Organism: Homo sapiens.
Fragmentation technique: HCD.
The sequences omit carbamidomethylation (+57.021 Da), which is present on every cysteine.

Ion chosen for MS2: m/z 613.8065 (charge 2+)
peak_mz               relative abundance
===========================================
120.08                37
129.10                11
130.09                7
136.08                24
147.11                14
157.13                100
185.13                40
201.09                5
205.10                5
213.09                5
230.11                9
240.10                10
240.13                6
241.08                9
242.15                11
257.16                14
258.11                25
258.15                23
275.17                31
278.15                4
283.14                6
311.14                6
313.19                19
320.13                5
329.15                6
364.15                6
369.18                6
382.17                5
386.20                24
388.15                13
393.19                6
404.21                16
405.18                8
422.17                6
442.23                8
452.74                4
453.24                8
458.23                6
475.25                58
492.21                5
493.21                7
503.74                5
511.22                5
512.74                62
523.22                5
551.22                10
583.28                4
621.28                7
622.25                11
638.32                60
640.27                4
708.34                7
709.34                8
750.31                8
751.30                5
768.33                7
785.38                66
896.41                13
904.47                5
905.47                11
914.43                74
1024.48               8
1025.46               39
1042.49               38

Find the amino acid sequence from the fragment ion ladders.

Precursor: m/z 613.8065; charge: 2+; neutral mass: 1225.598 Da.

y ions in order from the C-terminus, measured from water plus a proton (19.018):
y1 147.11: +128.09 = K
y2 275.17: +128.06 = Q
y3 404.21: +129.04 = E
y4 475.25: +71.04 = A
y5 638.32: +163.07 = Y
y6 785.38: +147.06 = F
y7 914.43: +129.05 = E
y8 1042.49: +128.06 = Q
From the final y ion to the whole peptide (MH+): 184.12 = possibly A + L/I (order not shown)

With a proton (1.007) as the starting point, the b ladder from the N-terminus reads:
b2 185.13: +184.12 = possibly A + L/I (order not shown)
b3 313.19: +128.06 = Q
b4 442.23: +129.04 = E

Reading, N- to C-terminus: <gap 184.12>QEFYAEQK (unresolved stretches are given as masses).

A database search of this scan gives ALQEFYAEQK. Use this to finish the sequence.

AL accounts for the 184.12 gap (calc. 184.121).
Whole peptide: calculated 1225.598 Da, measured 1225.598.

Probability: 0.99
Peak labels:
147.11 → y1 +K
275.17 → y2 +Q
404.21 → y3 +E
475.25 → y4 +A
638.32 → y5 +Y
785.38 → y6 +F
393.19 → y6++
914.43 → y7 +E
1042.49 → y8 +Q
185.13 → b2 +AL
313.19 → b3 +Q
442.23 → b4 +E
129.10 → y1-H2O
130.09 → y1-NH3
257.16 → y2-H2O
258.15 → y2-NH3
386.20 → y3-H2O
458.23 → y4-NH3
896.41 → y7-H2O
1024.48 → y8-H2O
1025.46 → y8-NH3
512.74 → y8-H2O++
157.13 → a2
201.09 → internal AE
230.11 → internal QE-CO
240.10 → internal QE-H2O
242.15 → internal LQ
258.11 → internal QE
283.14 → internal FY-CO
311.14 → internal FY
329.15 → internal AEQ
364.15 → internal YAE
382.17 → internal FYA
405.18 → internal QEF
492.21 → internal YAEQ
511.22 → internal EFYA
120.08 → F immonium
136.08 → Y immonium